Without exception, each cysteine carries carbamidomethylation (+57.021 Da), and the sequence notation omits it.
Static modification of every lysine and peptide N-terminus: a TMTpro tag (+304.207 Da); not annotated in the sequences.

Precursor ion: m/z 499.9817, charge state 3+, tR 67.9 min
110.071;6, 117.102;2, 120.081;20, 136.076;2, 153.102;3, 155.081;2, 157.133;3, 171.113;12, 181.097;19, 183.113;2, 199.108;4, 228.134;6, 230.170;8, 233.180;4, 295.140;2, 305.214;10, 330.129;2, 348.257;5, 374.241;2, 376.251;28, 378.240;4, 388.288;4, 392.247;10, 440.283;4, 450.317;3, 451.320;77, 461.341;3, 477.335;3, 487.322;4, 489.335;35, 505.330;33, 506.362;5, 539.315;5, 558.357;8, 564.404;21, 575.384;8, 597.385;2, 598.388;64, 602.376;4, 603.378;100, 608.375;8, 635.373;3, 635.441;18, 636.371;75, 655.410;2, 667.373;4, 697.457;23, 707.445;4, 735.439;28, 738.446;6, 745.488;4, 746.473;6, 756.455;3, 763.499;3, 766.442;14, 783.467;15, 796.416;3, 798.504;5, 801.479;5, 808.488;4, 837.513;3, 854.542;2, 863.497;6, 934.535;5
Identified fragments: y1 (451.320); y2 (598.388); y3 (697.457); y4 (798.504); b1 (376.251); b2 (489.335); b3 (603.378); b5 (801.479); b5-H2O (783.467); a1 (348.257); a2 (461.341); a3 (575.384); internal PT-CO (171.113); internal PT-H2O (181.097); internal PT (199.108); internal LN (228.134); imm. F (120.081); tag ion (305.214)
Sequence: ALNPTVFK, secure, 99%
PTMs: only the fixed ones
Formula: C58[13C]14H118N12[15N]4O17
Error: +1.4 ppm
Backbone bonds with an ion: 7 of 7
Source protein: Plasma protease C1 inhibitor (Serping1, Q6P734)
Organism: Rattus norvegicus
Order taken from the database: none

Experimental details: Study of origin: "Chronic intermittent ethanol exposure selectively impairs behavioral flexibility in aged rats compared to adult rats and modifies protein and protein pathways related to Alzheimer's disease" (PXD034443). The biological material was derived from Rattus norvegicus. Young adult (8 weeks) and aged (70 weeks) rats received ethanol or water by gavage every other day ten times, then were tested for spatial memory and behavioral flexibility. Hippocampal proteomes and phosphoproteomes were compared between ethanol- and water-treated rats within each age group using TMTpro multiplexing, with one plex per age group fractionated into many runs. Enzyme used for proteolysis: trypsin. Mass spectrometer used: Q Exactive HF.